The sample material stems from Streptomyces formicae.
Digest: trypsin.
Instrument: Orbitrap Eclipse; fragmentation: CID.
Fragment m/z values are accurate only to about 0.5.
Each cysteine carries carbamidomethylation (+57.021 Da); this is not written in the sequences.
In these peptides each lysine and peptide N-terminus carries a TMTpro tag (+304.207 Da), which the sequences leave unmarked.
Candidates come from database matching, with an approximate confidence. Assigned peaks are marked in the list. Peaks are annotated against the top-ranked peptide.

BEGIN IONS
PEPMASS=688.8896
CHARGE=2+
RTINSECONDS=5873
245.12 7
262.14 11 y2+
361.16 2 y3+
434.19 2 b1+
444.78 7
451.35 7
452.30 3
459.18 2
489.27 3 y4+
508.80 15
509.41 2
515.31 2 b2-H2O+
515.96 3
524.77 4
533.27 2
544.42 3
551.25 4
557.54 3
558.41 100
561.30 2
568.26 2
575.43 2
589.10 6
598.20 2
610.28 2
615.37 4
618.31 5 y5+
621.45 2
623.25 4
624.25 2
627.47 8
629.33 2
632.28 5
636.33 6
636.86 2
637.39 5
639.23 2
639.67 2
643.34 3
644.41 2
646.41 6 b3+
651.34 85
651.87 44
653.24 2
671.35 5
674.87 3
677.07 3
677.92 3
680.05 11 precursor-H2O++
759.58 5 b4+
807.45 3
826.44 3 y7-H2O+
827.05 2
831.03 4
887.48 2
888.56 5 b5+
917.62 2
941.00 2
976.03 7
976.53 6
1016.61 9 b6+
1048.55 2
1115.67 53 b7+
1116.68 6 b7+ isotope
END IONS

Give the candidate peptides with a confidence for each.
EVLLEQVWG (confidence 0.99)

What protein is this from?
DNA-binding response regulator MtrA (mtrA, A0ABY3WS46), residues 177 to 185; it is shared, with other genes numbering 1.

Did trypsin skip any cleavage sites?
The peptide contains none.

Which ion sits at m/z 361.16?
mz=361.16; ion=y3+; description=the last 3 residues (VWG), charge 1+

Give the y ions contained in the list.
y2, y3, y4 and y5.